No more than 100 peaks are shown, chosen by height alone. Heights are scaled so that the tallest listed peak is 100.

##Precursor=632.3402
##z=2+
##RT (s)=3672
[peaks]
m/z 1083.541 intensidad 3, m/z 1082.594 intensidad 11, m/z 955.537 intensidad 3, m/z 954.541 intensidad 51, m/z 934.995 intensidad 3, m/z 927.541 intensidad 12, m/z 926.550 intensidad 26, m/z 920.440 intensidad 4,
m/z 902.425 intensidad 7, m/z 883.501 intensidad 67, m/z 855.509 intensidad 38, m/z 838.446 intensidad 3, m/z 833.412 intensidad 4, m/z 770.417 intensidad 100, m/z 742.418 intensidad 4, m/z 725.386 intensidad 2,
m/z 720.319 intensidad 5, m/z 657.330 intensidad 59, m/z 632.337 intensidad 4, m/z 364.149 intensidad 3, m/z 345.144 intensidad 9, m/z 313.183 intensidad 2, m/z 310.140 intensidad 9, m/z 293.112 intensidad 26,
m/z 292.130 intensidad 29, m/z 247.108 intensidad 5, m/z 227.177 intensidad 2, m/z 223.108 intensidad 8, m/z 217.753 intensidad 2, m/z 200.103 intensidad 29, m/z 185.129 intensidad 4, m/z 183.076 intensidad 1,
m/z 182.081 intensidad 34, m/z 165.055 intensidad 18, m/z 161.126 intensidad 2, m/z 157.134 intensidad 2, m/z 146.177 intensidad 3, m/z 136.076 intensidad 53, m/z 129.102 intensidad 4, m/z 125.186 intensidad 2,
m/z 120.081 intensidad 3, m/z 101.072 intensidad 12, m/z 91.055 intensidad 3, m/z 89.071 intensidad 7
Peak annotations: Q immonium at 101.07 | Y immonium at 136.08 | int(LA-CO) at 157.13 | y1 at 182.08 | int(LA) at 185.13 | int(AQ) at 200.10 | int(LL) at 227.18 | y2-H2O at 292.13 | y2-NH3 at 293.11 | y2 at 310.14 | y3-NH3 at 364.15 | p^2+ at 632.34 | b6 at 657.33 | a7 at 742.42 | b7 at 770.42 | a8 at 855.51 | b8 at 883.50 | a9 at 926.55 | b9 at 954.54 | b9 isotope at 955.54 | b10 at 1082.59
Shortlist:
1) RVTNGELLAQY - 0.99
Modified residues: none
Formula: C55H90N16O18
Calculated monoisotopic mass: 1262.6619 Da
Matched intensity: 83%
Bonds covered: 5 of 10
Protein's organism: Homo sapiens

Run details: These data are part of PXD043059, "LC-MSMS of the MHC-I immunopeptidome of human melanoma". The material is from Homo sapiens. Which protease was used? None; the peptides were measured undigested. Note that the instrument was orbitrap.